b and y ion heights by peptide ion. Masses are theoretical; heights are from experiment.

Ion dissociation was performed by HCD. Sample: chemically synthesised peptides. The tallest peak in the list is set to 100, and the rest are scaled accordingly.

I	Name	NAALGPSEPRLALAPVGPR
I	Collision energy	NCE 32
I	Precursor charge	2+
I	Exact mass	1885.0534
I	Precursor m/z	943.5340
        M/Z  Height (%)       label
===================================
    175.119           6          y1
    186.087          22          b2
    257.124          32          b3
    329.193           6          y3
    525.314          13          y5
    573.859         100       y11^2
    596.352          12          y6
    730.423           4       y14^2
    758.933           6       y15^2
    780.473           7          y8
    893.557           5          y9
   1146.711           6         y11
   1361.754           5         b14
   1362.785           5         y13

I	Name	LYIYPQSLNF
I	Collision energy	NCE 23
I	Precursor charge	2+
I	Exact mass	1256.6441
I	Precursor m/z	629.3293
        M/Z  Height (%)       label
===================================
    166.086          37          y1
    277.155          44          b2
    280.129          29          y2
    390.239          59          b3
    393.213           4          y3
    480.245           7          y4
    553.302          24          b4
    608.304           3          y5
    650.355           2          b5
    705.357         100          y6
    778.413          10          b6
    865.445          14          b7
    868.420          19          y7
    978.529          17          b8
    981.504           7          y8
   1092.572          17          b9

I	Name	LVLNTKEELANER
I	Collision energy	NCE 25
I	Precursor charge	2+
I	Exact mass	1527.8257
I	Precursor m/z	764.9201
        M/Z  Height (%)       label
===================================
    175.119          14          y1
    213.160          26          b2
    304.162           3          y2
    326.244           8          b3
    418.204           9          y3
    440.287           7          b4
    489.242          11          y4
    494.757           2        y8^2
    541.334           8          b5
    545.280           6        y9^2
    602.302          31       y10^2
    658.844         100       y11^2
    669.429           6          b6
    708.378          13       y12^2
    731.368          10          y6
    798.472           5          b7
    860.411          38          y7
    927.515           5          b8
    988.506          21          y8
   1040.599           7          b9
   1089.553          20          y9
   1111.636           3         b10
   1203.596          17         y10
   1316.680          14         y11

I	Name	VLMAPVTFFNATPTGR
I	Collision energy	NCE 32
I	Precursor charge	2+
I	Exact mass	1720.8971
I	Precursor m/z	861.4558
        M/Z  Height (%)       label
===================================
    175.119           3          y1
    213.160          74          b2
    232.140           2          y2
    333.188           1          y3
    344.200          34          b3
    415.237           7          b4
    430.241          26          y4
    512.290           2          b5
    531.289          11          y5
    556.280           1       y10^2
    602.326          10          y6
    611.359           1          b6
    654.341          13       y12^2
    689.859           3       y13^2
    716.369          17          y7
    863.437          25          y8
   1010.505          19          y9
   1111.553          35         y10
   1210.621          10         y11
   1307.674         100         y12
   1378.711          14         y13
   1509.752           9         y14

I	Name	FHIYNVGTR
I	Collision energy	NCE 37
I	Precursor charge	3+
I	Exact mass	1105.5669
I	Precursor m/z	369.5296
        M/Z  Height (%)       label
===================================
    175.119          44          y1
    276.167          17          y2
    285.135         100          b2
    333.188          63          y3
    398.219          45          b3
    432.257           7          y4
    561.282           3          b4

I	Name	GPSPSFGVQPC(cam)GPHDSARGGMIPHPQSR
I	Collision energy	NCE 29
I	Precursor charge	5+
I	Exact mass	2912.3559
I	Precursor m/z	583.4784
        M/Z  Height (%)       label
===================================
    155.081          19          b2
    175.119           4          y1
    242.114          17          b3
    244.135          12        y4^2
    361.191           6        y6^2
    426.198           2          b5
    465.242           5       y13^3
    487.262          20          y4
    540.274           3       y10^2
    549.271          17       y15^3
    573.267           4          b6
    581.622           6       y16^3
    600.629          16       y17^3
    612.281           4       b18^3
    618.325           2       y11^2
    624.321           3          y5
    630.288           9          b7
    631.288           5       b19^3
    653.844           1       y12^2
    653.972          14       y18^3
    686.323         100       y19^3
    697.359           9       y13^2
    721.374           9          y6
    729.009           5       y20^3
    729.357          12          b8
    754.873           5       y14^2
    781.039           7       y22^3
    830.062           4       y23^3
    857.415           3          b9
    859.073           4       y24^3
    871.929           2       y16^2
    900.440           7       y17^2
    980.455           3       y18^2
   1028.981          10       y19^2

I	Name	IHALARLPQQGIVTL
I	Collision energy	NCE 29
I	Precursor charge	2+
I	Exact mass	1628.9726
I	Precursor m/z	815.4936
        M/Z  Height (%)       label
===================================
    132.102           1          y1
    233.150          14          y2
    251.150          48          b2
    322.187          25          b3
    332.218           3          y3
    388.250           1        b7^2
    435.271           7          b4
    500.806           2        b9^2
    506.309           4          b5
    564.835          10       b10^2
    593.346         100       b11^2
    630.382           2          y6
    649.888          57       b12^2
    662.410          12          b6
    690.422           1       y13^2
    699.422          29       b13^2
    749.946           9       b14^2
    758.952           5       y14^2
    775.494          21          b7
    855.493           6          y8
    872.547           2          b8
    968.578           1          y9
   1000.605           8          b9
   1124.679           5         y10
   1128.664           7         b10
   1185.685          11         b11
   1195.716           8         y11
   1298.769          13         b12
   1308.800           9         y12
   1379.837          30         y13
   1397.838           7         b13

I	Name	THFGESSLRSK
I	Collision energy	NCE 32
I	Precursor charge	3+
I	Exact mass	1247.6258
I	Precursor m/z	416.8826
        M/Z  Height (%)       label
===================================
    147.113           6          y1
    234.145           8          y2
    239.114         100          b2
    252.169           4        y4^2
    286.627           2        b5^2
    295.685          11        y5^2
    330.143           1        b6^2
    339.201          24        y6^2
    386.182          20          b3
    390.246          23          y3
    403.722           5        y7^2
    432.233          33        y8^2
    443.204          15          b4
    503.330          38          y4
    505.767          43        y9^2
    508.251           1        b9^2
    551.767          14       b10^2
    572.246          15          b5
    574.296           6       y10^2
    590.362          50          y5
    659.278           3          b6
    677.394          53          y6
    746.310           2          b7
    806.437          14          y7
    863.458          34          y8
   1010.527           2          y9

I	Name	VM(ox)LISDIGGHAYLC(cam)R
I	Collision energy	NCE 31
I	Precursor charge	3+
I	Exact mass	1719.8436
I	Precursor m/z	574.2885
        M/Z  Height (%)       label
===================================
    175.119          31          y1
    247.111          65          b2
    335.150           5          y2
    360.195          22          b3
    410.200          12        y6^2
    438.711           4        y7^2
    448.234           6          y3
    467.222          25        y8^2
    520.266          10       b10^2
    523.764          57        y9^2
    581.277          28       y10^2
    611.297          26          y4
    624.793         100       y11^2
    681.335          73       y12^2
    682.334          44          y5
    737.877          73       y13^2
    788.422           4          b7
    811.395          11       y14^2
    819.393          12          y6
    876.414          15          y7
    933.436          61          y8
   1046.520          13          y9
   1248.579          25         y11

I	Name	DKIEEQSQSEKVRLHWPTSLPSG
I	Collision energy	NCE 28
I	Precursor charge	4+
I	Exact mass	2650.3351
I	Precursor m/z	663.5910
        M/Z  Height (%)       label
===================================
    163.071          10          y2
    244.129          19          b2
    260.124         100          y3
    357.213           9          b3
    486.256           5          b4
    565.306           6       y15^3
    637.002           5       y17^3
    658.341          13          y7
    665.341          11       b16^3
    697.692           5       b17^3
    731.375          19       b18^3
    760.385          45       b19^3
    798.080          38       b20^3
    904.469           9       b15^2
    997.508          19       b16^2
   1019.029           8       y18^2
   1083.551           6       y19^2